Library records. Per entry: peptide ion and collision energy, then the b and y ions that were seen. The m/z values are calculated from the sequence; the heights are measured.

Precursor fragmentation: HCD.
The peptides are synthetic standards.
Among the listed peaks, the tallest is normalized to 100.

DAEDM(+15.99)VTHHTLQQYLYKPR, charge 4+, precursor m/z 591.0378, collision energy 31
175.119	11 "y1"
187.071	88 "b2"
272.172	24 "y2"
282.169	6 "y4++"
316.114	13 "b3"
338.711	11 "y5++"
400.267	24 "y3"
420.242	9 "y6++"
431.141	3 "b4"
482.933	7 "y11+++"
484.272	7 "y7++"
528.620	8 "y12+++"
548.301	13 "y8++"
562.302	21 "y13+++"
563.330	100 "y4"
577.233	3 "b10++"
578.176	2 "b5"
595.325	19 "y14+++"
633.775	2 "b11++"
644.337	24 "y15+++"
655.367	19 "y10++"
676.414	58 "y5"
682.679	64 "y16+++"
697.326	2 "b17+++"
697.804	13 "b12++"
723.896	23 "y11++"
725.693	56 "y17+++"
749.372	5 "y18+++"
761.833	18 "b13++"
792.426	12 "y12++"
839.477	40 "y6"
842.950	19 "y13++"
892.484	10 "y14++"
967.536	24 "y7"
1045.486	2 "b17++"
1095.595	11 "y8"
1309.726	2 "y10"

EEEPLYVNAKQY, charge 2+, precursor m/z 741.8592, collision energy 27
182.081	11 "y1"
259.092	45 "b2"
310.140	15 "y2"
388.135	25 "b3"
438.235	23 "y3"
509.272	14 "y4"
548.295	76 "y9++"
598.272	7 "b5"
612.817	7 "y10++"
623.315	59 "y5"
651.322	1 "b11++"
722.383	55 "y6"
761.335	12 "b6"
860.404	10 "b7"
885.446	56 "y7"
974.447	3 "b8"
998.531	13 "y8"
1045.484	5 "b9"
1095.583	100 "y9"
1173.579	2 "b10"
1224.626	13 "y10"
1301.637	2 "b11"

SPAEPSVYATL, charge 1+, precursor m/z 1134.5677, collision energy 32
185.092	50 "b2"
233.150	15 "y2"
256.129	59 "b3"
385.172	100 "b4"
467.250	9 "y4"
482.225	19 "b5"
569.257	20 "b6"
668.325	31 "b7"
750.403	37 "y7"
831.388	20 "b8"
902.425	11 "b9"

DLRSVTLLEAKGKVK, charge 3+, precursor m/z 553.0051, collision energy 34
147.113	72 "y1"
229.118	21 "b2"
246.181	21 "y2"
280.200	8 "y5++"
315.719	38 "y6++"
336.687	19 "b6++"
374.276	7 "y3"
380.240	14 "y7++"
385.219	4 "b3"
393.229	11 "b7++"
431.298	63 "y4"
436.782	22 "y8++"
449.771	8 "b8++"
472.251	6 "b4"
493.324	5 "y9++"
514.293	11 "b9++"
543.848	2 "y10++"
559.393	36 "y5"
571.320	21 "b5"
630.430	52 "y6"
636.898	3 "y12++"
642.370	8 "b12++"
672.367	72 "b6"
706.417	18 "b13++"
755.951	15 "b14++"
759.472	56 "y7"
785.452	100 "b7"
872.556	20 "y8"
898.536	24 "b8"
985.640	3 "y9"
1027.578	21 "b9"

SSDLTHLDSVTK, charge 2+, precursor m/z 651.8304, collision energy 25
147.113	34 "y1"
175.071	8 "b2"
248.160	58 "y2"
290.098	75 "b3"
347.229	5 "y3"
400.219	19 "y7++"
403.182	22 "b4"
434.261	44 "y4"
450.743	24 "y8++"
504.230	26 "b5"
507.285	36 "y9++"
549.288	31 "y5"
564.798	64 "y10++"
578.778	5 "b11++"
608.314	29 "y11++"
641.289	26 "b6"
662.372	51 "y6"
754.373	26 "b7"
799.431	100 "y7"
869.400	36 "b8"
900.479	96 "y8"
956.432	15 "b9"
1013.563	9 "y9"
1055.500	25 "b10"
1128.589	16 "y10"
1156.548	22 "b11"

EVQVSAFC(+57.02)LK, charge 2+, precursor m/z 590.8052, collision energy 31
147.113	11 "y1"
229.118	10 "b2"
260.197	8 "y2"
357.177	23 "b3"
363.186	3 "y6++"
420.228	21 "y3"
456.245	2 "b4"
476.750	1 "y8++"
567.296	36 "y4"
638.333	34 "y5"
725.365	100 "y6"
824.433	48 "y7"
952.492	19 "y8"

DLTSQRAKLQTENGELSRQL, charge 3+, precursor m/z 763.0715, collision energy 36
132.102	9 "y1"
229.118	73 "b2"
260.160	8 "y2"
330.166	15 "b3"
503.294	35 "y4"
507.291	20 "b9++"
571.320	27 "b10++"
616.378	57 "y5"
701.358	18 "b6"
745.420	29 "y6"
772.395	16 "b7"
802.442	100 "y7"
871.979	10 "y15++"
900.490	45 "b8"
916.485	94 "y8"
979.524	23 "y17++"
1013.574	17 "b9"
1030.048	41 "y18++"
1045.527	36 "y9"
1146.575	53 "y10"

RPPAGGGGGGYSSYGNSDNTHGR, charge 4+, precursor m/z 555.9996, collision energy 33
175.119	5 "y1"
185.103	3 "y3++"
232.140	33 "y2"
235.627	1 "y4++"
240.140	2 "b5++"
254.161	26 "b2"
268.651	5 "b6++"
292.649	5 "y5++"
297.161	18 "b7++"
325.672	32 "b8++"
350.162	3 "y6++"
354.183	36 "b9++"
369.199	25 "y3"
374.164	4 "y10+++"
382.694	35 "b10++"
393.678	12 "y7++"
403.174	2 "y11+++"
422.251	4 "b4"
432.185	2 "y12+++"
464.225	14 "b11++"
470.247	11 "y4"
479.210	65 "y9++"
479.272	5 "b5"
507.741	16 "b12++"
536.294	13 "b6"
551.257	4 "b13++"
560.742	64 "y10++"
584.290	23 "y5"
593.315	16 "b7"
604.258	46 "y11++"
647.774	67 "y12++"
650.337	22 "b8"
699.317	23 "y6"
707.358	20 "b9"
729.306	8 "y13++"
757.816	4 "y14++"
764.380	100 "b10"
786.349	33 "y7"
900.392	16 "y8"
927.443	22 "b11"
957.413	35 "y9"
1014.475	2 "b12"
1101.507	2 "b13"
1120.477	6 "y10"
1207.509	3 "y11"
1294.541	2 "y12"

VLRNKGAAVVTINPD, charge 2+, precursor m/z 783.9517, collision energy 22
231.098	39 "y2"
345.140	20 "y3"
458.225	2 "y4"
504.819	5 "b10++"
555.343	5 "b11++"
559.272	6 "y5"
611.885	18 "b12++"
668.907	100 "b13++"
810.494	4 "b8"
909.563	7 "b9"
1008.631	10 "b10"
1222.763	20 "b12"
1336.806	17 "b13"